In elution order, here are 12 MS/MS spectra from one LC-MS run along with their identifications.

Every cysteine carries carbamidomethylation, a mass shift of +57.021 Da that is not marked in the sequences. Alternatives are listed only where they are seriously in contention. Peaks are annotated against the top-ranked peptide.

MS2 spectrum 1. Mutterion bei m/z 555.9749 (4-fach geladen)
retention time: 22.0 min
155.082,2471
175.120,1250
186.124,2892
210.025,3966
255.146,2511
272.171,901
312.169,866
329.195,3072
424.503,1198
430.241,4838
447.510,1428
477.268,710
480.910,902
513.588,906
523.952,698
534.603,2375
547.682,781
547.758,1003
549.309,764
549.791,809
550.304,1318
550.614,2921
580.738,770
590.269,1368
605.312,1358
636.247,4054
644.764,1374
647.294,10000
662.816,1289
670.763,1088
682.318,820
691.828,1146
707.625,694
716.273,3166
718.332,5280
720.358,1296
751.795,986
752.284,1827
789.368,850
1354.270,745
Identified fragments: 175.12 y1 +R | 272.17 y2 +P | 329.20 y3 +G | 430.24 y4 +T | 590.27 y5 +C | 647.29 y6 +G | 718.33 y7 +A | 789.37 y8 +A | 186.12 b2 +GK | 636.25 b11++ | 424.50 b11+++ | 716.27 b12++ +C | 751.80 b13++ +A | 312.17 y3-NH3 | 255.15 b3-H2O | 155.08 int GP
Peptide candidates:
  GKSPSDCCHNQCAAGCTGPR with an M+1 precursor, 90%
Taxon: Homo sapiens

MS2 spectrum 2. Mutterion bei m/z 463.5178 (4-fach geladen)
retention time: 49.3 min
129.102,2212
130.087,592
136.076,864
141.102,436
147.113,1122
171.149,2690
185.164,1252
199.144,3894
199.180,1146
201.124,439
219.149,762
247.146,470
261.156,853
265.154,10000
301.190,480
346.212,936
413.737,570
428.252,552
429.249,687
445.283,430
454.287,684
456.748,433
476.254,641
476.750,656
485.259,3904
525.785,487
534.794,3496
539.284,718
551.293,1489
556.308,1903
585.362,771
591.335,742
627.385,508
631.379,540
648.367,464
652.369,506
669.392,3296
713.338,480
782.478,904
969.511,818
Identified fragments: 147.11 y1 +K | 261.16 y2 +N | 631.38 y5 +LKE | 456.75 y8++ +GSH | 969.51 y9 +G | 485.26 y9++ | 534.79 y10++ +V | 591.34 y11++ +L | 428.25 b4 | 556.31 b5 +Q | 669.39 b6 +L | 782.48 b7 +L | 129.10 y1-H2O | 130.09 y1-NH3 | 476.25 y9-H2O++ | 476.75 y9-NH3++ | 525.79 y10-H2O++ | 141.10 b3-H2O++ | 539.28 b5-NH3 | 652.37 b6-NH3
Peptide candidates:
  KGLEQLLVGGSHLKENK with an M+1 precursor, 90%
Taxon: Homo sapiens

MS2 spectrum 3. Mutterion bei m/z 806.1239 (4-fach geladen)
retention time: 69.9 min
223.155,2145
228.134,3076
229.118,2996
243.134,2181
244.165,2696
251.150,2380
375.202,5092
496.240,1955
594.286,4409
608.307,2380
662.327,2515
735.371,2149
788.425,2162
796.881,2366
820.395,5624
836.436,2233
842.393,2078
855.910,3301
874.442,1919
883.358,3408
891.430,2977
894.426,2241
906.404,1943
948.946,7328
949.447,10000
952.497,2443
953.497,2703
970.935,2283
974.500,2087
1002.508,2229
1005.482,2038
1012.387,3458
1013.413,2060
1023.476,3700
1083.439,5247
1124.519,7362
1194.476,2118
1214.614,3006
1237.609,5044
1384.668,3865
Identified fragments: 608.31 y5 | 883.36 y7 +CD | 1083.44 y9 +AE | 251.15 b2 +HI | 594.29 b5 +DID | 820.40 b15++ | 855.91 b16++ +A | 891.43 b17++ +A | 948.95 b18++ +D | 1005.48 b19++ +L | 1194.48 y10-NH3 | 223.16 a2 | 949.45 b18++ isotope
Peptide candidates:
  HIDIDPNNAHILDGNAADLQAECDAFENK with an M+1 precursor, 90%
Taxon: Homo sapiens

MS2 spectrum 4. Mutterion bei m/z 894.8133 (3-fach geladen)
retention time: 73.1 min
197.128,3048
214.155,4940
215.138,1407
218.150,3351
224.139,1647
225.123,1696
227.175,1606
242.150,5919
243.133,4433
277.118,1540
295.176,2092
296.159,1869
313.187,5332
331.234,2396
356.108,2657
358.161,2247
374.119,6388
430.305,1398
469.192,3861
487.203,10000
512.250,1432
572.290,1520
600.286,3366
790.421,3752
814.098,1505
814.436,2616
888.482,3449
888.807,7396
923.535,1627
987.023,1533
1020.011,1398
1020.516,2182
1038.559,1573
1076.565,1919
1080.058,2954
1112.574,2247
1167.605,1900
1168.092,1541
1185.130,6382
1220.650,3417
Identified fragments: 218.15 y2 +AK | 331.23 y3 +I | 430.31 y4 +V | 923.54 y8 | 1038.56 y9 +D | 987.02 y17++ | 1080.06 y18++ +W | 1185.13 y20++ +PI | 790.42 y20+++ | 1220.65 y21++ +A | 814.10 y21+++ | 242.15 b2 +QL | 313.19 b3 +A | 224.14 b2-H2O | 225.12 b2-NH3 | 295.18 b3-H2O | 296.16 b3-NH3 | 1167.61 b20-NH3++ | 214.16 a2 | 888.48 parent-H2O+++ | 888.81 parent-NH3+++ | 512.25 int PIWD | 814.44 y21+++ isotope
Peptide candidates:
  QLAPIWDKLGETYKDHENIVIAK with an M+1 precursor, 90%
Taxon: Homo sapiens

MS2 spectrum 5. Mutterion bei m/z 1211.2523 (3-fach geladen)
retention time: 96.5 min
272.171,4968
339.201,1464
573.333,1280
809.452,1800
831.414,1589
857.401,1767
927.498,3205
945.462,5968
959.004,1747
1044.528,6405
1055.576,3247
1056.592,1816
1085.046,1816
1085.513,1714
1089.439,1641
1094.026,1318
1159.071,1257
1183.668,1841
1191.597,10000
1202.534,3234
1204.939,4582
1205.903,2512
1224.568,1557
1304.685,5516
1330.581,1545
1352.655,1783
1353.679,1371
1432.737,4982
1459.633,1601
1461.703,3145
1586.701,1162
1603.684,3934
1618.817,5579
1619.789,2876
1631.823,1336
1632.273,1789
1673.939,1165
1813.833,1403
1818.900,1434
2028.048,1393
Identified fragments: 272.17 y2 +PR | 573.33 y5 +STI | 831.41 y7 +EE | 945.46 y8 +N | 1044.53 y9 +V | 1191.60 y10 +F | 1304.69 y11 +L | 1432.74 y12 +Q | 1618.82 y13 +W | 2028.05 y17 | 1089.44 b10 | 1202.53 b11 +L | 1330.58 b12 +Q | 1459.63 b13 +E | 1603.68 b15 +GS | 339.20 int PIQ
Peptide candidates:
  YLCGAHSDGQLQEGSPIQAWQLFVNEESTIPR with an M+1 precursor, 90%
Taxon: Homo sapiens

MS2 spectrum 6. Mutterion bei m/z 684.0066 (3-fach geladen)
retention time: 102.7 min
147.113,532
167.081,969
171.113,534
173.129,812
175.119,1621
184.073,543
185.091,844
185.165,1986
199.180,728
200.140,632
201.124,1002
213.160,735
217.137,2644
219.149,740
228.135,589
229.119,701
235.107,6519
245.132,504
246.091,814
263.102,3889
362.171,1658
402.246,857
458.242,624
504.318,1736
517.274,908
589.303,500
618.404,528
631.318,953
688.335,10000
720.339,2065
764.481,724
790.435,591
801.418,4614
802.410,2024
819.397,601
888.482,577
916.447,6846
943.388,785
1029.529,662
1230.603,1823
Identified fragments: 175.12 y1 +R | 402.25 y3 +NI | 517.27 y4 +D | 631.32 y5 +N | 688.34 y6 +G | 801.42 y7 +I | 916.45 y8 +D | 1029.53 y9 +L | 1230.60 y11 +NS | 263.10 b2 +DF | 362.17 b3 +V | 720.34 b6 +MNL | 819.40 b7 +V | 235.11 a2 | 171.11 int IG | 173.13 int SL-CO | 185.17 int LV-CO | 200.14 int NL-CO | 201.12 int SL | 213.16 int LV | 228.14 int NL | 229.12 int LD | 246.09 int MN | 458.24 int VMNL
Peptide candidates:
  DFVMNLVNSLDIGNDNIR with an M+1 precursor, 90%
Taxon: Homo sapiens

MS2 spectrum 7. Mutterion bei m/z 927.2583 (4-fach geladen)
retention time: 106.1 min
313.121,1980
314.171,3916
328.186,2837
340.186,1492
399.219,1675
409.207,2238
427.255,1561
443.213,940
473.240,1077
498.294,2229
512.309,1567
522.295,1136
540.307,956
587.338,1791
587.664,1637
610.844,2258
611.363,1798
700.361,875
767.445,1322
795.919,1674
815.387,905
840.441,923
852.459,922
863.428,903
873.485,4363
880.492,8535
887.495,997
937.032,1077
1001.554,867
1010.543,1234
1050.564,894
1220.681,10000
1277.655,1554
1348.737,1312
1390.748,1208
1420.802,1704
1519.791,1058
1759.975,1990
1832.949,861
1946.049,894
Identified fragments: 873.49 y8 | 1010.54 y9 +H | 1420.80 y13 | 767.45 y14++ +I | 1759.98 y16 +PE | 880.49 y16++ | 937.03 y17++ +I | 1001.55 y18++ +E | 314.17 b3 +IAE | 427.26 b4 +L | 1220.68 b11 | 610.84 b11++ | 1348.74 b12 +Q | 795.92 b14++ +QN | 852.46 b15++ +I | 1832.95 b16 +E | 1946.05 b17 +I | 340.19 int EIP | 443.21 int AELE
Peptide candidates:
  IAELEMGLLHLQQNIEIPEISLPIHPMITNVAK with an M+1 precursor, 90%
Taxon: Homo sapiens

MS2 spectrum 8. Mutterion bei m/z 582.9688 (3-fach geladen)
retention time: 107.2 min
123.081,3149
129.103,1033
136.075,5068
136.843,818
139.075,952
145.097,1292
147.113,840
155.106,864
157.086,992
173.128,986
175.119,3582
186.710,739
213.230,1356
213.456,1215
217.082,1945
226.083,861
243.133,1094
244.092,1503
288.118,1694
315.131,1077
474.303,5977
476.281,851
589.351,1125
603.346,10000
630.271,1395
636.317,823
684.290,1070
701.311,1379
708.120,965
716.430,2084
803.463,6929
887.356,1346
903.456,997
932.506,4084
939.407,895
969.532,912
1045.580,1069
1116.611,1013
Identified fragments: 175.12 y1 +R | 474.30 y4 +SVL | 603.35 y5 +E | 716.43 y6 +L | 803.46 y7 +S | 932.51 y8 +E | 1045.58 y9 +L | 217.08 b2 +TD | 288.12 b3 +A | 630.27 b6 +VNE | 701.31 b7 +A | 684.29 b7-NH3 | 226.08 int NE-H2O | 243.13 int LE | 244.09 int NE | 315.13 int NEA
Peptide candidates:
  TDAVNEALESLESVLR with an M+1 precursor, 90%
Taxon: Homo sapiens

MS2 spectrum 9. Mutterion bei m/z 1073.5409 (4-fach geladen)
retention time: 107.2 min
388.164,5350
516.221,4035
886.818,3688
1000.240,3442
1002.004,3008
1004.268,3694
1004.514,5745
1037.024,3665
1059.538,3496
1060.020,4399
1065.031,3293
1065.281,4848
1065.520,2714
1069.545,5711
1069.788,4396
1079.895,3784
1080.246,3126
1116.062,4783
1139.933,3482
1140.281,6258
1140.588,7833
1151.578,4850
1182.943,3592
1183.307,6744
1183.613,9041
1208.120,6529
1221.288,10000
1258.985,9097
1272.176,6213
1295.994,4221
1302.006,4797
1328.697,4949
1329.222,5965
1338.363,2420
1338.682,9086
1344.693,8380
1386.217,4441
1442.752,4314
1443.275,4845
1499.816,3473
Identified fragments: 1002.00 y16++ | 1059.54 y17++ +D | 1116.06 y18++ +L | 1151.58 y19++ +A | 1208.12 y20++ +L | 1272.18 y21++ +K | 1328.70 y22++ +I | 1386.22 y23++ +D | 1442.75 y24++ +L | 1139.93 y28+++ | 1182.94 y29+++ +E | 1221.29 y30+++ +D | 1258.99 y31+++ +L | 388.16 b3 +MQQ | 516.22 b4 +Q
Peptide candidates:
  MQQQLDEYQELLDIKLALDMEIHAYRKLLEGEEER with an M+1 precursor, 90%
Taxon: Homo sapiens

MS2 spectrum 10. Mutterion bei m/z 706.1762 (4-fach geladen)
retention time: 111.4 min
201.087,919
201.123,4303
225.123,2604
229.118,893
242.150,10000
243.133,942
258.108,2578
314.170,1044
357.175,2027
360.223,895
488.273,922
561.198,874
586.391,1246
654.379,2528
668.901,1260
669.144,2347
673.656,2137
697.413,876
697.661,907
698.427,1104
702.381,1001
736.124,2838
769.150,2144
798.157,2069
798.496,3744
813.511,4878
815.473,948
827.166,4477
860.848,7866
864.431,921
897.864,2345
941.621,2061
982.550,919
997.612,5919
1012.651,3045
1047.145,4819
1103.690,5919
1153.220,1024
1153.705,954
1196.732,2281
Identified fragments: 360.22 y4 | 586.39 y6 +IL | 813.51 y8 +NI | 941.62 y9 +K | 1012.65 y10 +A | 997.61 y20++ | 1047.15 y21++ +V | 698.43 y21+++ | 1103.69 y22++ +L | 736.12 y22+++ | 1153.22 y23++ +V | 769.15 y23+++ | 1196.73 y24++ +S | 798.16 y24+++ | 827.17 y25+++ +S | 860.85 y26+++ +T | 242.15 b2 +LQ | 668.90 y13-NH3++ | 225.12 b2-NH3 | 697.41 b14-H2O++ | 201.12 int VE-CO | 229.12 int VE | 243.13 int EI | 314.17 int EIA | 798.50 y24+++ isotope
Peptide candidates:
  LQTSSVLVSGLRGLGVEIAKNIILGGVK, 90%
Precursor mass error: -1.5 ppm
Taxon: Homo sapiens

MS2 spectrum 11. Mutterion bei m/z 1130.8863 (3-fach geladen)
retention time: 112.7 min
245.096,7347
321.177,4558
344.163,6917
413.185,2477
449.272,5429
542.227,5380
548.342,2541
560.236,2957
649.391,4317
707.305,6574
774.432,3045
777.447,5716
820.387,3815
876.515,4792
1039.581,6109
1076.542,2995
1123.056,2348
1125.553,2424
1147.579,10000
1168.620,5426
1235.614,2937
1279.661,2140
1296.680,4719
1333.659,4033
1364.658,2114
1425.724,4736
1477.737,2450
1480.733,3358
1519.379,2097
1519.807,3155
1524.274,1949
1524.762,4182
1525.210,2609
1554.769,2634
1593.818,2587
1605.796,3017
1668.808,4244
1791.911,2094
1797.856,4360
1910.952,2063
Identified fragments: 321.18 y3 +SSK | 449.27 y4 +K | 548.34 y5 +V | 649.39 y6 +T | 777.45 y7 +Q | 876.52 y8 +V | 1039.58 y9 +Y | 1168.62 y10 +E | 1296.68 y11 +Q | 1425.72 y12 +E | 1554.77 y13 +E | 1668.81 y14 +N | 1797.86 y15 +E | 1910.95 y16 +I | 1524.27 y25++ | 245.10 b2 +(+42.01)-AM | 344.16 b3 +V | 560.24 b5 +SE | 707.31 b6 +F | 820.39 b7 +L | 1076.54 b9 +KQ | 1147.58 b10 +A | 1333.66 b11 +W | 1480.73 b12 +F | 1593.82 b13 +I | 1279.66 y11-NH3 | 413.19 b4-H2O | 542.23 b5-H2O | 1524.76 y25++ isotope
Peptide candidates:
  (+42.01)-AMVSEFLKQAWFIENEEQEYVQTVKSSK, 99%
Precursor mass error: -3.5 ppm
Taxon: Homo sapiens

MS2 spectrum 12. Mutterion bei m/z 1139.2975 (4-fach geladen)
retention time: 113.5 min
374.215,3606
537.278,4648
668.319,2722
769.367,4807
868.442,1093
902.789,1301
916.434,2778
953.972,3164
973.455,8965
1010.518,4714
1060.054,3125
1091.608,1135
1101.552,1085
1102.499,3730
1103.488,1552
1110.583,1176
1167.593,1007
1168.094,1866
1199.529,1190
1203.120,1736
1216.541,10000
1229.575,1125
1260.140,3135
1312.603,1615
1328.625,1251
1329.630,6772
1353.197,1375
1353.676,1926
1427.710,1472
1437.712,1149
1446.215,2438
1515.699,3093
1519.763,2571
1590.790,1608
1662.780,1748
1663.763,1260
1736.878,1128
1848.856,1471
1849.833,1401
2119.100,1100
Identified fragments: 374.22 y3 +AQR | 537.28 y4 +Y | 668.32 y5 +M | 769.37 y6 +T | 916.43 y7 +F | 973.46 y8 +G | 1102.50 y9 +E | 1216.54 y10 +N | 1329.63 y11 +L | 1515.70 y12 +W | 1662.78 y13 +F | 1848.86 y15 +GE | 1091.61 b10 | 868.44 b15++ | 953.97 b17++ +GN | 1010.52 b18++ +L | 2119.10 b19 +V | 1060.05 b19++ | 1110.58 b20++ +T | 1167.59 b21++ +N | 1203.12 b22++ +A | 1260.14 b23++ +N | 1446.22 b26++ +WGE | 1519.76 b27++ +F | 1199.53 y10-NH3 | 1312.60 y11-NH3 | 1437.71 b26-NH3++ | 1168.09 b21++ isotope
Peptide candidates:
  SLADVIIHEISHSWFGNLVTNANWGEFWLNEGFTMYAQR with an M+1 precursor, 90%
Taxon: Homo sapiens

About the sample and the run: Sample species: Homo sapiens. The protease here was trypsin. For these spectra the fragmentation method was HCD.